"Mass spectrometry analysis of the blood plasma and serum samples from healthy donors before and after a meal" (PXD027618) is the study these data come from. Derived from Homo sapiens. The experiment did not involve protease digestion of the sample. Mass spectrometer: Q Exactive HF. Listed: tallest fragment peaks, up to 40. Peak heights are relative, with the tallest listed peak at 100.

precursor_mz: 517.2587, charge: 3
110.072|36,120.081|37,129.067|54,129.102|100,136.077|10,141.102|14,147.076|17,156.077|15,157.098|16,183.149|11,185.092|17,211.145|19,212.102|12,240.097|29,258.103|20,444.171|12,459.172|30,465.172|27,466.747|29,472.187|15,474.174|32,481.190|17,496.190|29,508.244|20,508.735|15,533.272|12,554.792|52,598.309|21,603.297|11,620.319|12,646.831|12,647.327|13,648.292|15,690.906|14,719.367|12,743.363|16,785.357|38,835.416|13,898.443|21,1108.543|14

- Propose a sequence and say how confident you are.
  EQPSPLIHDRDSVG
Estimated probability: 99%

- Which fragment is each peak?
  110.072 (H immonium), 157.098 (y2-H2O), 240.097 (b2-H2O), 533.272 (y5), 554.792 (y10^2+), 598.309 (y11^2+), 646.831 (y12^2+), 647.327 (y12^2+ iso1), 648.292 (y6), 785.357 (y7), 898.443 (y8)

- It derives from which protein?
  Platelet endothelial aggregation receptor 1 (PEAR1, Q5VY43), residues 980 to 993.

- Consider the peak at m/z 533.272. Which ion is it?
  m/z 533.272 is identified as y5, representing the last 5 residues (RDSVG), charge 1+.